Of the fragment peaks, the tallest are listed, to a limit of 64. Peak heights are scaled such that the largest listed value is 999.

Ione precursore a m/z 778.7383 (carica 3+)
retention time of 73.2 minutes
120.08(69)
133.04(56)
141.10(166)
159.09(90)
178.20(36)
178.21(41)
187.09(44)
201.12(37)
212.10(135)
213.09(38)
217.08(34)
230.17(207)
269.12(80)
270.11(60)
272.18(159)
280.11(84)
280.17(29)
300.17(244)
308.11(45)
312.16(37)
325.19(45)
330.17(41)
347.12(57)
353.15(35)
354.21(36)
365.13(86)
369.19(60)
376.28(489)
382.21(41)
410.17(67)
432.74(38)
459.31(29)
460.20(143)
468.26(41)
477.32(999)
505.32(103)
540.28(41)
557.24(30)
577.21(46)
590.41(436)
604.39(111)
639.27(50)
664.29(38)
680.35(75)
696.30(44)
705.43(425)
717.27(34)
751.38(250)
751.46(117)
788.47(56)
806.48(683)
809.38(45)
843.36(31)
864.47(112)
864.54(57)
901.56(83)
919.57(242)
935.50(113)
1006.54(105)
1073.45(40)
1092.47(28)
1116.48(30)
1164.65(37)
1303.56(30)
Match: IWC(+57.02)FGPDGTGPNILTDITK(+229.16)
Conf.: 99%
Calculated mass: 2333.1929 Da
Error: +0.1 ppm
Bonds covered: 10 of 18
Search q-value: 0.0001
Protein: Elongation factor 2 (Eef2, P58252)
Species: Mus musculus
Measured neutral mass: 2333.193 Da
Assignments: 477.32: y(2); 806.48: y(5); 376.28: y(1); 590.41: y(3); 705.43: y(4); 300.17: b(2); 919.57: y(6); 230.17: cleaved tag; 272.18: a(2); 460.20: b(3); 212.10: internal PN; 864.47: y(15)^2+; 159.09: W immonium; 365.13: internal C(+57.02)FG; 280.11: internal C(+57.02)F-28; 901.56: y(6)-18; 269.12: internal GPN; 120.08: F immonium; 270.11: internal GPD; 347.12: internal WC(+57.02); 788.47: y(5)-18; 133.04: C(cam) immonium; 308.11: internal C(+57.02)F; 325.19: internal PNI; 330.17: internal LTD; 382.21: internal GPNI; 1073.45: b(10)-18; 664.29: b(5); 213.09: internal PD; 312.16: internal LTD-18; 217.08: internal TD; 459.31: y(2)-18

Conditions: Organism: Mus musculus. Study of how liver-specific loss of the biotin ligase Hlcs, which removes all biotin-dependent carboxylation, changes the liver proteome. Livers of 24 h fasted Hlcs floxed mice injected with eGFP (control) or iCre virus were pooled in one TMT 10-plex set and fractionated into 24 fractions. Recorded for this sample: run type: fraction series; material: liver; genotype: Hlcs floxed; time: 24 h fasted; tmt mix: eGFP-injected control and iCre-injected Hlcs liver knockout; fraction: 8. Enzyme used for proteolysis: trypsin. For these measurements the instrument was Orbitrap Fusion Lumos and fragmentation was done by HCD.